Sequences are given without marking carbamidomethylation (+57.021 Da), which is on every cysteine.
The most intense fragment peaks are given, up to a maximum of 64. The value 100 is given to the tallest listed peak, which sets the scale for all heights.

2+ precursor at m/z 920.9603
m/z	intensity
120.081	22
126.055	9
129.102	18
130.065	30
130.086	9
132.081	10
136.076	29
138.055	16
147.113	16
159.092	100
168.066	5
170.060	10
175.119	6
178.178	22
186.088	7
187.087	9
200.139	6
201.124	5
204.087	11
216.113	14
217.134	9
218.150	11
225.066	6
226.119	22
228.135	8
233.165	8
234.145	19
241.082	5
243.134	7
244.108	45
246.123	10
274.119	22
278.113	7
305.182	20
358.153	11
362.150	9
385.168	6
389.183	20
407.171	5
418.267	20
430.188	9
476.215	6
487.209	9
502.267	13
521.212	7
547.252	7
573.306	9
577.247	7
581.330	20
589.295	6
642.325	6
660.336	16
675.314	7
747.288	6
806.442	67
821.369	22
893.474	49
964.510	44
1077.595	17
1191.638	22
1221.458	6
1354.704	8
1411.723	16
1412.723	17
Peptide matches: {"GWWGYNLASPQYLASK": 0.99}
Elemental formula: C88H121N21O23; Precursor mass error: +6.3 ppm; Intensity explained: 68%; Backbone bonds with an ion: 13 of 15; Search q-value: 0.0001; Residues the ladder does not order: G1-W2, P10-Q11
Annotated peaks:
120.081	22	?
126.055	9	?
129.102	18	y1-H2O
130.065	30	?
130.086	9	y1-NH3
132.081	10	?
136.076	29	imm. Y
138.055	16	?
147.113	16	y1
159.092	100	imm. W
168.066	5	?
170.060	10	?
175.119	6	?
178.178	22	?
186.088	7	?
187.087	9	?
200.139	6	internal NL-CO
201.124	5	?
204.087	11	?
216.113	14	a2
217.134	9	?
218.150	11	?
225.066	6	?
226.119	22	internal PQ
228.135	8	internal NL
233.165	8	?
234.145	19	y2
241.082	5	?
243.134	7	?
244.108	45	b2
246.123	10	?
274.119	22	?
278.113	7	internal YN
305.182	20	y3
358.153	11	?
362.150	9	?
385.168	6	?
389.183	20	internal PQY
407.171	5	internal WGY
418.267	20	y4
430.188	9	b3
476.215	6	internal SPQY
487.209	9	b4
502.267	13	internal PQYL
521.212	7	internal WGYN
547.252	7	?
573.306	9	internal PQYLA
577.247	7	?
581.330	20	y5
589.295	6	?
642.325	6	?
660.336	16	internal PQYLAS
675.314	7	?
747.288	6	b6-NH3
806.442	67	y7
821.369	22	?
893.474	49	y8
964.510	44	y9
1077.595	17	y10
1191.638	22	y11
1221.458	6	?
1354.704	8	y12
1411.723	16	y13
1412.723	17	y13 13C

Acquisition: Digestion enzyme: trypsin. Fragmentation by HCD; spectra measured on Orbitrap Fusion Lumos.